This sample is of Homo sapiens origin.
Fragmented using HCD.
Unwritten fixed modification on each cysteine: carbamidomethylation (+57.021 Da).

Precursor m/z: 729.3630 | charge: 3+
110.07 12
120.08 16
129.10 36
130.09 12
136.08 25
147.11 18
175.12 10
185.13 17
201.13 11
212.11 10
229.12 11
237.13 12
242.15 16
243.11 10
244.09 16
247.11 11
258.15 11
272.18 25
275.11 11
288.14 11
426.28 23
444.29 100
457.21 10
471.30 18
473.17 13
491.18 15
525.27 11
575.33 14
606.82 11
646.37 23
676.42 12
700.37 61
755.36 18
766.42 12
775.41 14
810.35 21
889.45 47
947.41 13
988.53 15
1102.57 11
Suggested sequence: (carb)-VEYHRLDQNVNEAMPSLK (strong, 90%)
Molecular formula: C93H148N28O31S
Calculated monoisotopic mass: 2185.0586 Da
Precursor error: +3.9 ppm
Cleavages seen: 8 of 17
Protein: Keratinocyte-associated transmembrane protein 2 (KCT2, Q8NC54)
Taxon: Homo sapiens
Neutral mass: 2185.067 Da
Residues the ladder does not order: V1-Q8, P15-L17
Annotation: imm. H at 110.07; y1-H2O at 129.10; y1-NH3 at 130.09; imm. Y at 136.08; y1 at 147.11; internal SL at 201.13; internal LD at 229.12; internal QN at 243.11; internal DQ at 244.09; y4-H2O at 426.28; y4 at 444.29; internal DQNV at 457.21; y5 at 575.33; y11-H2O²⁺ at 606.82; y6 at 646.37; y7 at 775.41; y8 at 889.45; y9 at 988.53; y10 at 1102.57